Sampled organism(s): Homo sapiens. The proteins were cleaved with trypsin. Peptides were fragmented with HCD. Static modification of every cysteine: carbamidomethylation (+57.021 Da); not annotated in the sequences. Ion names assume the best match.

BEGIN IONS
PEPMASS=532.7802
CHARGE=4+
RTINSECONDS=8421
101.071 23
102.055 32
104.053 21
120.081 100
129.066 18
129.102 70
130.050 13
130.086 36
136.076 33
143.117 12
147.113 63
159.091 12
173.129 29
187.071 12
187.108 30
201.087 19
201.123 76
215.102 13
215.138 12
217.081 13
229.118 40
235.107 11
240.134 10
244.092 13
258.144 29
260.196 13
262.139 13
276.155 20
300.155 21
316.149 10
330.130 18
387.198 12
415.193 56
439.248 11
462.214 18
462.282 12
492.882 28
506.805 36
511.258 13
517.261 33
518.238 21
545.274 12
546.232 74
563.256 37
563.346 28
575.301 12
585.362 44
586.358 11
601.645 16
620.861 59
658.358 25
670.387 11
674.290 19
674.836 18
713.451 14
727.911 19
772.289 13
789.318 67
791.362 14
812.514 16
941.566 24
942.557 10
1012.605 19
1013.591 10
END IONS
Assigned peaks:
| m/z | ion |
|---|---|
| 101.07 | immonium Q |
| 102.06 | a1 |
| 104.05 | immonium M |
| 129.10 | y1-H2O |
| 130.05 | b1 |
| 130.09 | y1-NH3 |
| 147.11 | y1 |
| 187.11 | internal DV-CO |
| 201.09 | internal AE |
| 201.12 | internal DL-CO |
| 215.10 | internal DV |
| 229.12 | internal DL |
| 244.09 | internal QD |
| 258.14 | y2-H2O |
| 276.16 | y2 |
| 300.16 | internal DLA |
| 330.13 | internal DVD |
| 387.20 | a3 |
| 415.19 | b3 |
| 462.28 | y8-H2O++ |
| 506.81 | y9++ |
| 518.24 | a4 |
| 546.23 | b4 |
| 563.35 | y10++ |
| 585.36 | y5 |
| 620.86 | y11++ |
| 670.39 | y12++ |
| 674.29 | b5 |
| 713.45 | y6 |
| 727.91 | y13++ |
| 772.29 | b6-NH3 |
| 789.32 | b6 |
| 812.51 | y7 |
| 941.57 | y8 |
| 1012.61 | y9 |
Best candidate: (ac)-SREMQDVDLAEVKPLVEK
Estimated confidence: confident
Other candidates: none in contention
PTMs: acetylation on the N-terminus | Chemical formula: C91H154N24O32S | Precursor error: +1.7 ppm | From protein: Protein NDRG1 (NDRG1, Q92597) | Organism: Homo sapiens | Neutral mass: 2127.092 Da